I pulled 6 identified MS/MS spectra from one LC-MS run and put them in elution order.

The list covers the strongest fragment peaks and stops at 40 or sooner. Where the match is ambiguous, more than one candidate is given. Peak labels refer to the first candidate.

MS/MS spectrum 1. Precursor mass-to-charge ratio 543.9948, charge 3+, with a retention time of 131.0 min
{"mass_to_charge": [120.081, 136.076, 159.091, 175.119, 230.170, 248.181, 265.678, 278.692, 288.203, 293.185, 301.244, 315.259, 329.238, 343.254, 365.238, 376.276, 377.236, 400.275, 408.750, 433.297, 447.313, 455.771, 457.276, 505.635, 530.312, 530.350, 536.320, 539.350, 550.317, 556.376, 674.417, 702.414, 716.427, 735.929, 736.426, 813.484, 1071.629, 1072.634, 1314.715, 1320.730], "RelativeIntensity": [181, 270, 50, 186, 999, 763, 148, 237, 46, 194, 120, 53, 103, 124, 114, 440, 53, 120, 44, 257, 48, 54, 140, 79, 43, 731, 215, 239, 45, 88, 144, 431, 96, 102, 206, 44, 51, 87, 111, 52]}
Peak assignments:
y1 +K(tmt): 376.276
y2 +G: 433.297
y3 +P: 530.350
y3^2: 265.678
y4 +W: 716.427
y5 +P: 813.484
y6^2 +P: 455.771
b1 +(tmt)-L: 343.254
b2 +G: 400.275
b3 +R: 556.376
b3^2: 278.692
b5^2 +YP: 408.750
b6^2 +P: 457.276
b7^2 +W: 550.317
b3-17: 539.350
b4-17: 702.414
a1: 315.259
immonium Y: 136.076
immonium W: 159.091
whole tag: 230.170
Peptide call: (tmt)-LGRYPPWPGK(tmt) picked at isotope +1 0.99

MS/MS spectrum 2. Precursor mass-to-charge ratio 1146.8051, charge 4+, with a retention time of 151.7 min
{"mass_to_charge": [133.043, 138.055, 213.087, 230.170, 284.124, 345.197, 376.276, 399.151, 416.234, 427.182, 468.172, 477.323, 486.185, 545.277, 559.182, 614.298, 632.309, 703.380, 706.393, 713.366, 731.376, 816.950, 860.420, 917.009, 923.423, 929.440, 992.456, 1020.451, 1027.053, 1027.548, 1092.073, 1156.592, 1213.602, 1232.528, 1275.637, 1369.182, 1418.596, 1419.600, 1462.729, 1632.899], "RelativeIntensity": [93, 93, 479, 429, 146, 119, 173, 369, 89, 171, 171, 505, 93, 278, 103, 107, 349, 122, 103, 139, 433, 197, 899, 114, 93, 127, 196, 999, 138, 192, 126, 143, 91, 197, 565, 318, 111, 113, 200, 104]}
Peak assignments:
y1 +K(tmt): 376.276
y2 +T: 477.323
y4 +ND: 706.393
y9: 1275.637
y10 +K(tmt): 1632.899
y10^2: 816.950
y12^2 +SI: 917.009
y14^2 +GY: 1027.053
y17^2 +DEE: 1213.602
y20^2 +PDV: 1369.182
b1 +(tmt)-D: 345.197
b2 +A: 416.234
b3 +E: 545.277
b4 +S: 632.309
b5 +V: 731.376
b6 +E: 860.420
b7 +C(cam): 1020.451
b9 +PD: 1232.528
b11 +AD: 1418.596
b4-18: 614.298
b5-18: 713.366
a5: 703.380
a7: 992.456
internal PD: 213.087
internal PDA: 284.124
internal PDAD: 399.151
internal PDVD: 427.182
internal PDADS: 486.185
immonium C(cam): 133.043
whole tag: 230.170
y14^2 13C: 1027.548
b11 13C: 1419.600
Peptide call: (tmt)-DAESVEC(cam)PDADSLNIPDVDEEGYSIK(tmt)PETNQNDTK(tmt) picked at isotope +2 0.98

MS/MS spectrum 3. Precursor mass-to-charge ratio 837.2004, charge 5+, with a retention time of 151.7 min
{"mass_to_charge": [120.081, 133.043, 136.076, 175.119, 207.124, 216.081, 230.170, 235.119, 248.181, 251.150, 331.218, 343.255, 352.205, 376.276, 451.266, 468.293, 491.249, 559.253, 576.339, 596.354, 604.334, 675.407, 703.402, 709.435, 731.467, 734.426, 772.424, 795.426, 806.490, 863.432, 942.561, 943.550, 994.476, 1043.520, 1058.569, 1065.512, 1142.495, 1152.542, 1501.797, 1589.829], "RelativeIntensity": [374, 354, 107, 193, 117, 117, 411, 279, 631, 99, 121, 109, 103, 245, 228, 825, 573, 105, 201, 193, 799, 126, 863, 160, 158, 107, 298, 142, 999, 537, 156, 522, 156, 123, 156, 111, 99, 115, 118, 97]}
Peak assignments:
y1 +R: 175.119
y4 +PPV: 468.293
y5 +Q: 596.354
y6 +L: 709.435
y7 +P: 806.490
y8 +H: 943.550
y9 +D: 1058.569
y13: 1501.797
b1 +(tmt)-T: 331.218
b2 +C(cam): 491.249
b3 +L: 604.334
b4 +V: 703.402
b5 +C(cam): 863.432
b6 +M: 994.476
b7 +A: 1065.512
b8 +S: 1152.542
y4-17: 451.266
a3: 576.339
a4: 675.407
internal PH-28: 207.124
internal PH: 235.119
internal HL: 251.150
internal PAFQD: 559.253
immonium F: 120.081
immonium C(cam): 133.043
whole tag: 230.170
Peptide call: (tmt)-TC(cam)LVC(cam)MASFC(cam)QEHLQPHFDSPAFQDHPLQPPVR picked at isotope +3 0.95

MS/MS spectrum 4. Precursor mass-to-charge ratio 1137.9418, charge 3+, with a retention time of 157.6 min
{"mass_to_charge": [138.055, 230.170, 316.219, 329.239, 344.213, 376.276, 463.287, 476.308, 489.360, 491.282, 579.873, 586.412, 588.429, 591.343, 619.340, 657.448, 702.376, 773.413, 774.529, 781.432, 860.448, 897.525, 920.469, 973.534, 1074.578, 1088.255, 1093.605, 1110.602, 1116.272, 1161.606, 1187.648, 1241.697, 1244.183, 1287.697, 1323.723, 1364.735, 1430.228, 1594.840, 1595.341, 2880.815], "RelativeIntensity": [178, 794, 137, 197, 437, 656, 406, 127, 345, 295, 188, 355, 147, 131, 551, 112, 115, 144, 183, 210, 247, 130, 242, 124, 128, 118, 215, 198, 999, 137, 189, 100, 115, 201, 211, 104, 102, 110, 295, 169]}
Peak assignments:
y1 +K(tmt): 376.276
y2 +I: 489.360
y3 +V: 588.429
y5 +SV: 774.529
y8^2 +RVE: 579.873
y12^2: 781.432
y18^2: 1093.605
y20^2 +TS: 1187.648
y21^2 +I: 1244.183
y22^2 +S: 1287.697
b1 +(tmt)-N: 344.213
b2 +F: 491.282
b3 +Q: 619.340
b4-64: 702.376
b5-64: 773.413
b6-64: 860.448
b7-64: 973.534
b8-64: 1074.578
b9-64: 1161.606
a1: 316.219
a2: 463.287
a3: 591.343
parent-64^3: 1116.272
whole tag: 230.170
Peptide call: (tmt)-NFQM(ox)ASITSPSLVVEC(cam)GGERVESVVIK(tmt) picked at isotope +1 0.99

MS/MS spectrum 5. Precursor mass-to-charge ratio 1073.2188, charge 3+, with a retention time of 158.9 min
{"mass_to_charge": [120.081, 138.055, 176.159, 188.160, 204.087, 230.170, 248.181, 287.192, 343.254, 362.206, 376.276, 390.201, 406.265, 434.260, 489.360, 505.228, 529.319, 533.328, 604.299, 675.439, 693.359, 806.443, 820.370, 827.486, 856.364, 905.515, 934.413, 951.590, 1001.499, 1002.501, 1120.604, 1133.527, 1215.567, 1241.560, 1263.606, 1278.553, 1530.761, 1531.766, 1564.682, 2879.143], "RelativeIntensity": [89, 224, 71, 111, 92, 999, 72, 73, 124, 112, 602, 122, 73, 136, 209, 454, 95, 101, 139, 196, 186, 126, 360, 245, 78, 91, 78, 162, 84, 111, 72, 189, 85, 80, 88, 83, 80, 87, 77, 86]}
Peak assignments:
y1 +K(tmt): 376.276
y2 +L: 489.360
y3 +W: 675.439
y5 +YL: 951.590
y9^2: 827.486
b1 +(tmt)-C(cam): 390.201
b2 +D: 505.228
b3 +V: 604.299
b5 +TD: 820.370
b6 +N: 934.413
b9 +QSE: 1278.553
b16^2: 1133.527
a1: 362.206
whole tag: 230.170
Peptide call: (tmt)-C(cam)DVTDNQSEVADK(tmt)TEDYLWLK(tmt) picked at isotope +1 0.99

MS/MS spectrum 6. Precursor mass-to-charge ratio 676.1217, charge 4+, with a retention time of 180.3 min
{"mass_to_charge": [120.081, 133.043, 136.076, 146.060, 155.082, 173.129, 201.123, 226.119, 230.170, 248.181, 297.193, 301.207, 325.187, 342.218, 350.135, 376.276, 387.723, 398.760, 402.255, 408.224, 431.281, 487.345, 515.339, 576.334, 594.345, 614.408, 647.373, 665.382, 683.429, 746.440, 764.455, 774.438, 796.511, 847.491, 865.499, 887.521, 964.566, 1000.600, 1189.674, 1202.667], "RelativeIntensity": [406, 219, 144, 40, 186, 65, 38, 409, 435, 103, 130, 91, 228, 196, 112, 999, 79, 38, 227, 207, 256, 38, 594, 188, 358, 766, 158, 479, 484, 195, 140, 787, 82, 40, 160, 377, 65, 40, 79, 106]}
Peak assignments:
y1 +K(tmt): 376.276
y2 +W(diox): 594.345
y3 +A: 665.382
y4 +V: 764.455
y5 +T: 865.499
y6 +V: 964.566
y9 +PGA: 1189.674
b1 +(tmt)-A: 301.207
b2 +T: 402.255
b3 +L: 515.339
b4 +V: 614.408
b5 +C(cam): 774.438
b6 +L: 887.521
b7 +I: 1000.600
b9 +SD: 1202.667
y2-18: 576.334
y3-18: 647.373
y4-18: 746.440
y5-18: 847.491
a3: 487.345
internal PG: 155.082
internal IS-28: 173.129
internal IS: 201.123
internal PGA: 226.119
internal PGAV: 325.187
internal SDF: 350.135
immonium F: 120.081
immonium C(cam): 133.043
immonium Y: 136.076
whole tag: 230.170
Peptide call: (tmt)-ATLVC(cam)LISDFYPGAVTVAW(diox)K(tmt) 0.90

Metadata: In terms of species, the sample is from Homo sapiens. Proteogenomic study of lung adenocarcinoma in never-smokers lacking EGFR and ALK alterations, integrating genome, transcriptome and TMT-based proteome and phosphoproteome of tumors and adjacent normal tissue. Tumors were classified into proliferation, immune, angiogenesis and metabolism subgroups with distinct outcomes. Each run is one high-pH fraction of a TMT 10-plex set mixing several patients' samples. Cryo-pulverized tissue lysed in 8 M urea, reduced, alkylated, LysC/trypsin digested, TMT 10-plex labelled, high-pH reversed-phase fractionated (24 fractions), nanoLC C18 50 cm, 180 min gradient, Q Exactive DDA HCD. Experimental condition: material: lung tissue; clinical group: never-smoker lung adenocarcinoma without EGFR or ALK alteration; extract: tryptic peptides, high-pH reversed-phase fraction, global proteome; fraction: 4. Enzymatic digestion was performed using trypsin. Instrument and fragmentation method: Q Exactive, HCD.